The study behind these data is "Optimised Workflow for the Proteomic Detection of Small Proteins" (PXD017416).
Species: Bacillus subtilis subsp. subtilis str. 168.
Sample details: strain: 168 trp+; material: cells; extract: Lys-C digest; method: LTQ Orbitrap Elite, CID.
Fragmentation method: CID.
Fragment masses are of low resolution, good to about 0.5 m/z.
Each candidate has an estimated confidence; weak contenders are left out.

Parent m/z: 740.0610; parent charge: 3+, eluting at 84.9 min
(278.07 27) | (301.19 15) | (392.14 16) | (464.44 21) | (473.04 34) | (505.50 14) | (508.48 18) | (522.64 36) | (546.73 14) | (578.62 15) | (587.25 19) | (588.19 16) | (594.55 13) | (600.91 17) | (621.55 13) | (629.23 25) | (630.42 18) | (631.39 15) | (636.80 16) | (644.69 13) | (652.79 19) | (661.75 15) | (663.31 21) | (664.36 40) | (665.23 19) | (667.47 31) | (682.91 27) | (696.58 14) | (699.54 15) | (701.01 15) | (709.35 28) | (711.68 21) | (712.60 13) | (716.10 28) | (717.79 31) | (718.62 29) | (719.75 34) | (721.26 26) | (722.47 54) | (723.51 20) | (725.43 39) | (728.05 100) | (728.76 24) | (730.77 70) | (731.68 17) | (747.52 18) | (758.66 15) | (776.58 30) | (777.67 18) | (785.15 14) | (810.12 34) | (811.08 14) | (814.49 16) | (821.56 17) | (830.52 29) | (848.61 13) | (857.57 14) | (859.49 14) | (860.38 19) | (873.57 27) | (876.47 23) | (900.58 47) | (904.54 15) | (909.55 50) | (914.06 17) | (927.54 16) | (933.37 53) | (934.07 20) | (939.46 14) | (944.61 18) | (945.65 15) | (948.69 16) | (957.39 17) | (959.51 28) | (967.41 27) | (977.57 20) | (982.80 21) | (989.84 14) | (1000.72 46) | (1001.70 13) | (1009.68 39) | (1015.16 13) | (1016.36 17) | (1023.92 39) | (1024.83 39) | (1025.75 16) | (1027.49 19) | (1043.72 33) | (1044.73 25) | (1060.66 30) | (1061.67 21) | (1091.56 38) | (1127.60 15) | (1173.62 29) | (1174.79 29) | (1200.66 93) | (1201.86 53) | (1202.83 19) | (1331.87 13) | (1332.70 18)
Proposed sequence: SISLGTAK[Carbamyl]INVNTENQISSAK [moderate]
Observed mass: 2217.161 Da
Fragment matches: y4 392.14; b12^2 621.55; y12^2 652.79; y13^2 709.35; y7 747.52; y15^2 830.52; b16^2 857.57; y8 876.47; y17^2 909.55; b17^2 914.06; y9-18 959.51; y9 977.57; y19^2 1009.68; y10 1091.56; b11 1127.60